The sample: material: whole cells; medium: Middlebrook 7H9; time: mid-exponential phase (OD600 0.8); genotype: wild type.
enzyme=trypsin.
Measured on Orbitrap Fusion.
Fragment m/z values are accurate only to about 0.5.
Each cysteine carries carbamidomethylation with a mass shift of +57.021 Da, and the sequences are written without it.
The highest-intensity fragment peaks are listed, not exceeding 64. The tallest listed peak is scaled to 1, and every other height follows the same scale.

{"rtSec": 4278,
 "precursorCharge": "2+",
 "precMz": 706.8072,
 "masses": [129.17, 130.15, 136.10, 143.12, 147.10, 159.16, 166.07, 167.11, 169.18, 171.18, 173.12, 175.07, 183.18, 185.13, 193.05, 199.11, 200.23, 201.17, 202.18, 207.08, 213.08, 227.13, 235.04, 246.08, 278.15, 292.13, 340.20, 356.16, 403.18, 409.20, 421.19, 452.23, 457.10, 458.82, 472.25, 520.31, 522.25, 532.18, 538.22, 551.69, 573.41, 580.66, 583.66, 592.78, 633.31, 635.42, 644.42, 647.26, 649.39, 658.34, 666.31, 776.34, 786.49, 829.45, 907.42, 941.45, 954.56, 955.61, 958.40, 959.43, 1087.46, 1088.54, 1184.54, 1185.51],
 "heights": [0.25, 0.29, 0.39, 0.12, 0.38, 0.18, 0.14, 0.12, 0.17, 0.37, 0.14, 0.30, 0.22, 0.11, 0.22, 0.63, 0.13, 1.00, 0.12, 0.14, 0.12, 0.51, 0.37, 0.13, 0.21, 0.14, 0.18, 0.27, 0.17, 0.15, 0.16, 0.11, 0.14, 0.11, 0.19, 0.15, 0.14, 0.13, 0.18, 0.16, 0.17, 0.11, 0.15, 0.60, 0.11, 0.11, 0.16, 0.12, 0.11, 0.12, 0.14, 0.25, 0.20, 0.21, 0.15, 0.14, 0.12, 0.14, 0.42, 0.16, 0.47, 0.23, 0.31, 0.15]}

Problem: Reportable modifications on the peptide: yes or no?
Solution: Negative.

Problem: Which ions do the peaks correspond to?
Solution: 147.10 y_1+ +K | 278.15 y_2+ +M | 409.20 y_3+ +M | 538.22 y_4+ +E | 666.31 y_5+ +Q | 829.45 y_6+ +Y | 958.40 y_7+ +E | 1087.46 y_8+ +E | 1184.54 y_9+ +P | 592.78 y_9++ | 129.17 y_1-H2O+ | 201.17 a_2+ | 136.10 imm. Y | 959.43 y_7+ isotope | 1088.54 y_8+ isotope | 1185.51 y_9+ isotope

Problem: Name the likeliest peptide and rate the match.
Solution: DLPEEYQEMMK
Confidence: 99%

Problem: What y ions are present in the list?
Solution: y1, y2, y3, y4, y5, y6, y7, y8 and y9.